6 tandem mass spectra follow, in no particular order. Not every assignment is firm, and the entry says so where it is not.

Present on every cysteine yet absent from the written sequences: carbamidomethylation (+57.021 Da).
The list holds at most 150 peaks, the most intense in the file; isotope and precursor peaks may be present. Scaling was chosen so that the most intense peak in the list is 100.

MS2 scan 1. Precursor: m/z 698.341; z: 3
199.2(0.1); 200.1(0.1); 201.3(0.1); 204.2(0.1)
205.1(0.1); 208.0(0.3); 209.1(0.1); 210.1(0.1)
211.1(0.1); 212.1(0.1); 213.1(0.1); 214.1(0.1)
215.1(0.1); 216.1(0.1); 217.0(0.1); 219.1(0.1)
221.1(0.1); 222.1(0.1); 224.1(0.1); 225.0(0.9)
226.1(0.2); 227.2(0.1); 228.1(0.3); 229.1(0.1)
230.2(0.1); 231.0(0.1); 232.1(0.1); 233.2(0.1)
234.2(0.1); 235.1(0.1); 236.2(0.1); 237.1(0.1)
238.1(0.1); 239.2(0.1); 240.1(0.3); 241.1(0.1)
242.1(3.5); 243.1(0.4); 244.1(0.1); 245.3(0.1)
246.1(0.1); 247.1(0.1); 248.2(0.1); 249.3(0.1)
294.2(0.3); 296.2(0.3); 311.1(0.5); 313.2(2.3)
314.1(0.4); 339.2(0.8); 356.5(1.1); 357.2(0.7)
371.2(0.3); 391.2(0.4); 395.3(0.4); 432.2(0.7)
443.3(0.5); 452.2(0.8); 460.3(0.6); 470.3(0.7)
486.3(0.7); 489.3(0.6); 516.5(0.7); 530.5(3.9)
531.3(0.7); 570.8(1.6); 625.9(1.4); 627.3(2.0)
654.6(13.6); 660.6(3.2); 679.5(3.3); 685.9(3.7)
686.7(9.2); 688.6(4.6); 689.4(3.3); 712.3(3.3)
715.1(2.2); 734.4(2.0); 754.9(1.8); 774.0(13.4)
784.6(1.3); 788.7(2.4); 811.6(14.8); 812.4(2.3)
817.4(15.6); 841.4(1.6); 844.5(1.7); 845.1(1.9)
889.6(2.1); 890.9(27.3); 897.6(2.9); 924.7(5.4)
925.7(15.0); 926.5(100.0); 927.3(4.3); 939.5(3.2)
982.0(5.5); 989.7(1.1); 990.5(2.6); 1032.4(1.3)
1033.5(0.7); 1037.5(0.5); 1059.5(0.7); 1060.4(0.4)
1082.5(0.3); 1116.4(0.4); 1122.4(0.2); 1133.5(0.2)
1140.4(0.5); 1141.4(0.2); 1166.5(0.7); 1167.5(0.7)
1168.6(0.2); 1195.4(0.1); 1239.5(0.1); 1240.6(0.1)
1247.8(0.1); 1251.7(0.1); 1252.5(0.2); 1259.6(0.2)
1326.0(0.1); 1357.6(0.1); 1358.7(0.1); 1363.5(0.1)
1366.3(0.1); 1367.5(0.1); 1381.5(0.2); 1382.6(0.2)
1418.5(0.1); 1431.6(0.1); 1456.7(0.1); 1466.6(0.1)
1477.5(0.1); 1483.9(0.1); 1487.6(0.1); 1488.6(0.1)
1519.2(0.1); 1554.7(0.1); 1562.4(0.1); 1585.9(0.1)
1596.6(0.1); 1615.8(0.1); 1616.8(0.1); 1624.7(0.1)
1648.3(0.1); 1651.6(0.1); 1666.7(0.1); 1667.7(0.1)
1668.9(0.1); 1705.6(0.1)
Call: LQAFGFCEYK(+8.01)EPESTLR(+10.01), 0.99
Mods: a heavy SILAC label on K10 and a heavy SILAC label on R17 | Order not shown by the fragments: C7-E11, P12-R17
Identified fragments: 242.1 [b2]; 313.2 [b3]; 654.6 [y16-H2O^3+]; 660.6 [y16^3+]; 712.3 [y6]; 715.1 [y11^2+]; 788.7 [y12^2+]; 817.4 [y13^2+]; 889.6 [b15-H2O^2+]; 890.9 [y14^2+]; 926.5 [y15^2+]; 990.5 [y16^2+]

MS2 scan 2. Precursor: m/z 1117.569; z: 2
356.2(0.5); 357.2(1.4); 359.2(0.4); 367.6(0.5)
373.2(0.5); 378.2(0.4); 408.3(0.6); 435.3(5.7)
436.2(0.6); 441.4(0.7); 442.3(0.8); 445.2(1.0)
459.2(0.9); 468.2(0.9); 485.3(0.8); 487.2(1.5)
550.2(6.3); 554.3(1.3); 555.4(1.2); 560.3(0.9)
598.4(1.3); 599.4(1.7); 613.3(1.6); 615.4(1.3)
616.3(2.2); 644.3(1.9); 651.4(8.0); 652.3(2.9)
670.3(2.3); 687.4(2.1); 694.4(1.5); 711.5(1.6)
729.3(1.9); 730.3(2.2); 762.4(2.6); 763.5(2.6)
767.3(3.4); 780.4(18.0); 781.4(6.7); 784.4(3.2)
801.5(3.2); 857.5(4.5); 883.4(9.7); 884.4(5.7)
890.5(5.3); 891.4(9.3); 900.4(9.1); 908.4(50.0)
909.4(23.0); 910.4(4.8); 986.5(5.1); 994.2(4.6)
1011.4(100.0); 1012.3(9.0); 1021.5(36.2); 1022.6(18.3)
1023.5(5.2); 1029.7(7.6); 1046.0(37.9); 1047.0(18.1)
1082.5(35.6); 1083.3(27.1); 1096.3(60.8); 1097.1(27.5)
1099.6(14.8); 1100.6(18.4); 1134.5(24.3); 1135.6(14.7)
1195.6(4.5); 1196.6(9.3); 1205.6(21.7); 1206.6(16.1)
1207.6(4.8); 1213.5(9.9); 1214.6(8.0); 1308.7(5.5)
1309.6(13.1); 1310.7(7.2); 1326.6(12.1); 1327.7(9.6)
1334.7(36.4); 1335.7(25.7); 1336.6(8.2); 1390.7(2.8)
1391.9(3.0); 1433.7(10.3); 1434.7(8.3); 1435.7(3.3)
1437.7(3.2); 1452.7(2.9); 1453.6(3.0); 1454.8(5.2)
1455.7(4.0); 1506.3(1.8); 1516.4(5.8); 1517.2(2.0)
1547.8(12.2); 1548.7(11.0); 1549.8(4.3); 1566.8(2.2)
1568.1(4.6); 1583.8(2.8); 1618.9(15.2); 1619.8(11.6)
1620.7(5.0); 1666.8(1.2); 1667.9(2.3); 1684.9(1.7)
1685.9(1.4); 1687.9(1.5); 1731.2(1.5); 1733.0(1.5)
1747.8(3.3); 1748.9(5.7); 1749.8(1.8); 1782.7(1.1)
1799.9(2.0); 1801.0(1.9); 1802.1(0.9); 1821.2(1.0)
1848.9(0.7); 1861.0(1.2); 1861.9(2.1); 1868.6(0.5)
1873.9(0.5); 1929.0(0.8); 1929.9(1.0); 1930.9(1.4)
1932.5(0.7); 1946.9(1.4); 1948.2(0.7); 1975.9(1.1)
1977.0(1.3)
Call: K(+43.01)SDLEANVEALIQETDFLR, 0.55 or (+43.01)-KSDLEANVEALIQETDFLR, 0.30 or none of these, 0.15
Identified fragments (top candidate): 435.3 [y3]; 436.2 [y3 13C]; 550.2 [y4]; 616.3 [b5]; 651.4 [y5]; 652.3 [y5 13C]; 670.3 [b6-NH3]; 687.4 [b6]; 762.4 [y6-H2O]; 780.4 [y6]; 781.4 [y6 13C]; 784.4 [b7-NH3]; 883.4 [b8-NH3]; 884.4 [b8-NH3 13C]; 890.5 [y7-H2O]; 891.4 [y7-NH3]; 900.4 [b8]; 908.4 [y7]; 909.4 [y7 13C]; 1011.4 [b9-H2O]; 1012.3 [b9-H2O 13C]; 1021.5 [y8]; 1022.6 [y8 13C]; 1082.5 [b10-H2O]; 1083.3 [b10-H2O 13C]; 1100.6 [b10]; 1134.5 [y9]; 1135.6 [y9 13C]; 1195.6 [b11-H2O]; 1196.6 [b11-NH3]; 1205.6 [y10]; 1206.6 [y10 13C]; 1213.5 [b11]; 1214.6 [b11 13C]; 1308.7 [b12-H2O]; 1309.6 [b12-NH3]; 1310.7 [b12-NH3 13C]; 1326.6 [b12]; 1327.7 [b12 13C]; 1334.7 [y11]; 1335.7 [y11 13C]; 1433.7 [y12]; 1434.7 [y12 13C]; 1437.7 [b13-NH3]; 1454.8 [b13]; 1455.7 [b13 13C]; 1547.8 [y13]; 1548.7 [y13 13C]; 1566.8 [b14-NH3]; 1583.8 [b14]; 1618.9 [y14]; 1619.8 [y14 13C]; 1667.9 [b15-NH3]; 1684.9 [b15]; 1685.9 [b15 13C]; 1747.8 [y15]; 1799.9 [b16]; 1801.0 [b16 13C]

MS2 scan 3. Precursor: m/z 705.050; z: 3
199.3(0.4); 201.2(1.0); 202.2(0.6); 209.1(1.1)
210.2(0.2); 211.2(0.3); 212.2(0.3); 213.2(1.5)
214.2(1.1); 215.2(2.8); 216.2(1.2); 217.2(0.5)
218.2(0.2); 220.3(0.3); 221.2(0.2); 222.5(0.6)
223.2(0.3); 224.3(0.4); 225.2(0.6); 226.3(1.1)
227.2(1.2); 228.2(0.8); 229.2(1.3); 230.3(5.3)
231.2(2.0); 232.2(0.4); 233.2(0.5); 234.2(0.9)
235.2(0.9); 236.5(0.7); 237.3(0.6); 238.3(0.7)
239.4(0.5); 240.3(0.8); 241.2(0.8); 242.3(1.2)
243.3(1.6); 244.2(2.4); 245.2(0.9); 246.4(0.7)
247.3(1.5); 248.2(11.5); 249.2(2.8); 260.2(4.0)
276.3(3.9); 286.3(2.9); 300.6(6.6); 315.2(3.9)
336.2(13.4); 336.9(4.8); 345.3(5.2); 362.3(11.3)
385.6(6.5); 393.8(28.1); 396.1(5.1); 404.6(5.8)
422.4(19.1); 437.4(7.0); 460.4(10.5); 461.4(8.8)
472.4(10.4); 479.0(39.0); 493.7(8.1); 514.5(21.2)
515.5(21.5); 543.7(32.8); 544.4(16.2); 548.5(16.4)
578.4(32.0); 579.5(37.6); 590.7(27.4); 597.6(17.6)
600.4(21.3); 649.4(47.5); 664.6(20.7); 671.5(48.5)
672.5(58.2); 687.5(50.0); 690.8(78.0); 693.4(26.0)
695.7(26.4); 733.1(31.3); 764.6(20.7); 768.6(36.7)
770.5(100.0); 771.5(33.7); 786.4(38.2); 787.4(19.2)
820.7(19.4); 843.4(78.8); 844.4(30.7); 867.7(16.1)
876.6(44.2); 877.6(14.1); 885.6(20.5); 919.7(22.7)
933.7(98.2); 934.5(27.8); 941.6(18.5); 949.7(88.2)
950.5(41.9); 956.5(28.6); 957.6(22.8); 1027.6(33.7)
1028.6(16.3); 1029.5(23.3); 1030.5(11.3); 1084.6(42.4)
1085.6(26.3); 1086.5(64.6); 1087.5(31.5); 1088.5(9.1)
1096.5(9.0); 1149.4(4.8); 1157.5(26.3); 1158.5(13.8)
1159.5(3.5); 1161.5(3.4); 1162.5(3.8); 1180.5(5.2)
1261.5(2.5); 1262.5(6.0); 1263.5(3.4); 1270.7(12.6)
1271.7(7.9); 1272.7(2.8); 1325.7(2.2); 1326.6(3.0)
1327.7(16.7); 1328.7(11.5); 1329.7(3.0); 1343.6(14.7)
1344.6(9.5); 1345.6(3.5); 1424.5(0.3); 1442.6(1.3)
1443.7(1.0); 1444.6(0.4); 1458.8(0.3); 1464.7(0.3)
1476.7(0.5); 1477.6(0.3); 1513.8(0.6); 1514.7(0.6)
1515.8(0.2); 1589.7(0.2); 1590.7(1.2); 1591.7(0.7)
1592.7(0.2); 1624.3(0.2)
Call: R(+6.02)IPVQAVWAGWGHASENPK(+4.03), 0.99
Mods: a heavy SILAC label on R1 and a SILAC label on K19 | Order not shown by the fragments: R1-I2, P3-V4, S15-E16, P18-K19
Identified fragments: 230.3 [y2-H2O]; 248.2 [y2]; 276.3 [b2]; 336.2 [b6^2+]; 362.3 [y3]; 393.8 [y7^2+]; 422.4 [y8^2+]; 472.4 [b4]; 479.0 [b8^2+]; 514.5 [b9^2+]; 515.5 [y9^2+]; 543.7 [y10^2+]; 578.4 [y5]; 579.5 [y11^2+]; 600.4 [b5]; 649.4 [y6]; 664.6 [b12^2+]; 671.5 [b6]; 672.5 [y12^2+]; 733.1 [b13^2+]; 768.6 [b14^2+]; 770.5 [b7]; 771.5 [b7 13C]; 786.4 [y7]; 787.4 [y7 13C]; 843.4 [y8]; 844.4 [y8 13C]; 867.7 [b16-H2O^2+]; 876.6 [b16^2+]; 919.7 [y17^2+]; 933.7 [b17^2+]; 956.5 [b8]; 1027.6 [b9]; 1028.6 [b9 13C]; 1029.5 [y9]; 1030.5 [y9 13C]; 1084.6 [b10]; 1085.6 [b10 13C]; 1086.5 [y10]; 1087.5 [y10 13C]; 1157.5 [y11]; 1158.5 [y11 13C]; 1270.7 [b11]; 1271.7 [b11 13C]; 1325.7 [y12-H2O]; 1326.6 [y12-NH3]; 1327.7 [b12]; 1328.7 [b12 13C]; 1343.6 [y12]; 1344.6 [y12 13C]; 1513.8 [y14]; 1514.7 [y14 13C]

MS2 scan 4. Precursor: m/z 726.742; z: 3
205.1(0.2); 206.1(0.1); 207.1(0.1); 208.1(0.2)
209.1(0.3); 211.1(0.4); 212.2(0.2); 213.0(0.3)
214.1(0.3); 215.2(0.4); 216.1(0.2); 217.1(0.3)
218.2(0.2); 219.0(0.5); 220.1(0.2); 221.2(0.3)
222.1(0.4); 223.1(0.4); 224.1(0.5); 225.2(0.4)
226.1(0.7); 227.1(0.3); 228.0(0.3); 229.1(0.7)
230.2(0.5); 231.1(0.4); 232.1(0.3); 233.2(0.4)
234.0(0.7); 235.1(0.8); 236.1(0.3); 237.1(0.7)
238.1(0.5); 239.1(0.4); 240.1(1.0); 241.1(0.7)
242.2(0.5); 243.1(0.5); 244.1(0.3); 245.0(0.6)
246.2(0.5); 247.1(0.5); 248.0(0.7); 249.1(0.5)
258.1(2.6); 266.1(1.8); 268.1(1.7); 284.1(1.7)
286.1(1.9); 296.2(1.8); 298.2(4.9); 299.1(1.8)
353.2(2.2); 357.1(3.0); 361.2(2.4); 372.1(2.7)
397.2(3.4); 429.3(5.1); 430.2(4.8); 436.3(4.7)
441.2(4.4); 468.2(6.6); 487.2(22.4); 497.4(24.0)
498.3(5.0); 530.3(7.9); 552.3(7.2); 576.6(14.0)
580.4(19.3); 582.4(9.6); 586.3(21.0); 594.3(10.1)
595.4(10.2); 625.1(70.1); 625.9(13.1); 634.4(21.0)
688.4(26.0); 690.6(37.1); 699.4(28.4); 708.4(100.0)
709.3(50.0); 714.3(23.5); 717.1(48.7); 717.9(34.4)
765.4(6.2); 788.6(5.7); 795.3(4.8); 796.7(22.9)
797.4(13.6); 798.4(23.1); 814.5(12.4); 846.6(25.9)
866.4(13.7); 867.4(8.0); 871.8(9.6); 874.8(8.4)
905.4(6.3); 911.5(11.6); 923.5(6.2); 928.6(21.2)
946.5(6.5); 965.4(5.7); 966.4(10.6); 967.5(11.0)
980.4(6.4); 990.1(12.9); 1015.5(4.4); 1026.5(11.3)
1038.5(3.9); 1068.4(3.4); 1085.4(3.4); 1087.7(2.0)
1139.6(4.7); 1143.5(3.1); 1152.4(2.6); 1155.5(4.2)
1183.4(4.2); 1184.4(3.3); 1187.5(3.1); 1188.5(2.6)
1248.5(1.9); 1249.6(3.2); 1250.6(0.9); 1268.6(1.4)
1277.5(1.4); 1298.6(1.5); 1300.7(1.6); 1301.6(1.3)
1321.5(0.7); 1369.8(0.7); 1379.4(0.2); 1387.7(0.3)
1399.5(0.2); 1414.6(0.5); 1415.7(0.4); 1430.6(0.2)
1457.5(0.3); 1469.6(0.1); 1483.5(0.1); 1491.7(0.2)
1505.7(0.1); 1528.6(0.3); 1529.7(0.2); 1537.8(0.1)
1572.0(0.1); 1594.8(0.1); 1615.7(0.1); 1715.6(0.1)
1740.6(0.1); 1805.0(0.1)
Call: DAK(+8.01)LDK(+8.01)SQIHDIVLVGGSTR(+10.01), 0.99
Mods: a heavy SILAC label on K3, a heavy SILAC label on K6 and a heavy SILAC label on R20 | Order not shown by the fragments: A2-K3, K6-I9, G17-R20
Identified fragments: 436.3 [b4]; 487.2 [y5]; 582.4 [y11^2+]; 586.3 [y6]; 634.4 [b11^2+]; 688.4 [y19^3+]; 690.6 [b12^2+]; 699.4 [y7]; 798.4 [y8]; 814.5 [y15^2+]; 846.6 [b15^2+]; 866.4 [b16-H2O^2+ or b16-NH3^2+]; 871.8 [y16^2+]; 874.8 [b16^2+]; 911.5 [y9]; 928.6 [y17^2+]; 1015.5 [b9]; 1026.5 [y10]; 1249.6 [b11-H2O]; 1250.6 [b11-H2O 13C]

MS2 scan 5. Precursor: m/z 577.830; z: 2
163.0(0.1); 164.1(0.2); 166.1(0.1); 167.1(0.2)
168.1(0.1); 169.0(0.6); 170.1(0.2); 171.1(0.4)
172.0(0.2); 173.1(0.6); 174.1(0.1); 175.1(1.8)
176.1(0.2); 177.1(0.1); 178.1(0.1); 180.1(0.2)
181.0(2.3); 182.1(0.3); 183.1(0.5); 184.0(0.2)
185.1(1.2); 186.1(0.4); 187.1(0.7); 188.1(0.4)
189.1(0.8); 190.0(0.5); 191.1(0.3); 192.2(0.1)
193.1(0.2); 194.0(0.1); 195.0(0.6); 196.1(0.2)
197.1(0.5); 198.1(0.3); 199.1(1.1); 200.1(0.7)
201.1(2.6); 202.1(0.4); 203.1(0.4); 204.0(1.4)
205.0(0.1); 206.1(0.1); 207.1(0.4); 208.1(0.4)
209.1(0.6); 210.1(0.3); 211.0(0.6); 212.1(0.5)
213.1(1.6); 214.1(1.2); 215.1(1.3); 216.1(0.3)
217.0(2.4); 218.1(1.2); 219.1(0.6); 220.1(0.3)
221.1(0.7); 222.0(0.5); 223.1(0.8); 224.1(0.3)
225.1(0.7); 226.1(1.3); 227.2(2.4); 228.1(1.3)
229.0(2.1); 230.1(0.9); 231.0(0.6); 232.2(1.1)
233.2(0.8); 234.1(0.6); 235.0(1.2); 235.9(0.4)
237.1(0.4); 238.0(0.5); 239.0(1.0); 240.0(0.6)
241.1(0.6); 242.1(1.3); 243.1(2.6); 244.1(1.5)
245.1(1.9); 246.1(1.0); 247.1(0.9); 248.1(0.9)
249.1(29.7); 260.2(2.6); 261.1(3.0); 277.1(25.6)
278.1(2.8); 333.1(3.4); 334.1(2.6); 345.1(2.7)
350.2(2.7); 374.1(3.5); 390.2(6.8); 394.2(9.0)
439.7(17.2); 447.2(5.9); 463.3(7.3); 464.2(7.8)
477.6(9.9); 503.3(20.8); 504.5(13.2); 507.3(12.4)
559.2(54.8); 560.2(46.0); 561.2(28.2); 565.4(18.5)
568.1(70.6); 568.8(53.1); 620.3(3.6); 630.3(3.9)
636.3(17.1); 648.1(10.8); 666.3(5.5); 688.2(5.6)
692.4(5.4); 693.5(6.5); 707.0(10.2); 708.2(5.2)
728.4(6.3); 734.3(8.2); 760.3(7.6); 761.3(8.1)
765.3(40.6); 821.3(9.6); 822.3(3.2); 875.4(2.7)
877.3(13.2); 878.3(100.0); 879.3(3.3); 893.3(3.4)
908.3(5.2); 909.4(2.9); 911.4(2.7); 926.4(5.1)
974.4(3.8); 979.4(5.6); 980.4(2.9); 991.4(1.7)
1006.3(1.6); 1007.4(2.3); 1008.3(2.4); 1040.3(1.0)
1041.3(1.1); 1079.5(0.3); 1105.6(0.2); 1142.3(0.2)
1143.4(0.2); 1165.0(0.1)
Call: YIIEELNVR(+6.02), 0.99
Mods: a heavy SILAC label on R9 | Order not shown by the fragments: Y1-I2
Identified fragments: 181.0 [y1]; 249.1 [a2]; 277.1 [b2]; 390.2 [b3]; 394.2 [y3]; 439.7 [y7^2+]; 507.3 [y4]; 568.8 [prec-H2O^2+]; 620.3 [a5]; 630.3 [b5-H2O]; 636.3 [y5]; 761.3 [b6]; 765.3 [y6]; 875.4 [b7]; 878.3 [y7]; 879.3 [y7 13C]; 974.4 [b8]

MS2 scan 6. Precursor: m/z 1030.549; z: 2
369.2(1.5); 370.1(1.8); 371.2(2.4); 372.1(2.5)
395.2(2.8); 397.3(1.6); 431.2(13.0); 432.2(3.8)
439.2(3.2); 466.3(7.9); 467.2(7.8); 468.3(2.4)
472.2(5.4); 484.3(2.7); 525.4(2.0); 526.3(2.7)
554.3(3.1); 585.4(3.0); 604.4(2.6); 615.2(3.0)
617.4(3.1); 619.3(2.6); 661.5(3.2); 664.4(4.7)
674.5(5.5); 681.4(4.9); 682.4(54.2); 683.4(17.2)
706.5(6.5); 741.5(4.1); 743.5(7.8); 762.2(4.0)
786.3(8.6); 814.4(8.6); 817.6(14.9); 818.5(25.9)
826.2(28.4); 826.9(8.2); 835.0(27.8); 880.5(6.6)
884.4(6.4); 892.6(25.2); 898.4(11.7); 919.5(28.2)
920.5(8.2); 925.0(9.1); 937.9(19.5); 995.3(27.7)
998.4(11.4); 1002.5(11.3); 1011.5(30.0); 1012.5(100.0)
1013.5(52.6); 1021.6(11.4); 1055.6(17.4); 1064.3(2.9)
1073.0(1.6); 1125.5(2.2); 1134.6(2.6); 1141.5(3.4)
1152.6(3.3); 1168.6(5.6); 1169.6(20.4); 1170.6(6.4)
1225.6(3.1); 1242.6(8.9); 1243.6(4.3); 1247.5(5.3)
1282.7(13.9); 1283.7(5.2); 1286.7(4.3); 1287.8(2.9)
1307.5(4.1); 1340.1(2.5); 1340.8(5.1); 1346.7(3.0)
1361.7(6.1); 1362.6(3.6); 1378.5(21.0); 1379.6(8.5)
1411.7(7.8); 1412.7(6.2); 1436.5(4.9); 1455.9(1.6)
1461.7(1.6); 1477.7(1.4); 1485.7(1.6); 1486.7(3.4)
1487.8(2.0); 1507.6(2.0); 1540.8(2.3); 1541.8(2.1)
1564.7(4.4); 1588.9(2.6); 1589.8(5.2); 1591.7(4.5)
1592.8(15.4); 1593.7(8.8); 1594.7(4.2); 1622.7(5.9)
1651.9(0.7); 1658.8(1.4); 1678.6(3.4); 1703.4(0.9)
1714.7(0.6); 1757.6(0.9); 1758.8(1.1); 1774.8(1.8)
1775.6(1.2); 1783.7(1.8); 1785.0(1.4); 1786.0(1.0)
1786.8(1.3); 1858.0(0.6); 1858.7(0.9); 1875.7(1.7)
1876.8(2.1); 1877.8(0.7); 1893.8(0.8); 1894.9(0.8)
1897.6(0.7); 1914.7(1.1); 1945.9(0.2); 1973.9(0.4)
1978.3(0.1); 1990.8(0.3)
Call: YIDQEELNK(+8.01)TK(+8.01)PIWTR(+10.01), 0.90
Mods: a heavy SILAC label on K9, a heavy SILAC label on K11 and a heavy SILAC label on R16 | Order not shown by the fragments: Y1-I2, P12-I13, W14-R16
Identified fragments: 472.2 [y3]; 664.4 [y5-H2O]; 682.4 [y5]; 683.4 [y5 13C]; 706.5 [y11^2+]; 818.5 [y6]; 835.0 [y13^2+]; 892.6 [y14^2+]; 919.5 [y7]; 920.5 [y7 13C]; 1021.6 [prec-H2O^2+]; 1055.6 [y8]; 1141.5 [b9]; 1152.6 [y9-NH3]; 1169.6 [y9]; 1170.6 [y9 13C]; 1225.6 [b10-NH3]; 1242.6 [b10]; 1243.6 [b10 13C]; 1282.7 [y10]; 1283.7 [y10 13C]; 1361.7 [b11-NH3]; 1362.6 [b11-NH3 13C]; 1411.7 [y11]; 1412.7 [y11 13C]; 1540.8 [y12]; 1541.8 [y12 13C]; 1588.9 [b13]

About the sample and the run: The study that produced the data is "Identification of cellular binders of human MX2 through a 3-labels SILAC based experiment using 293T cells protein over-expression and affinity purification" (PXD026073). In terms of species, the sample is from Homo sapiens. Proteins were cut into peptides with trypsin. What were the spectra measured on? LTQ Orbitrap Velos. Fragment masses are of low resolution, good to about 0.5 m/z.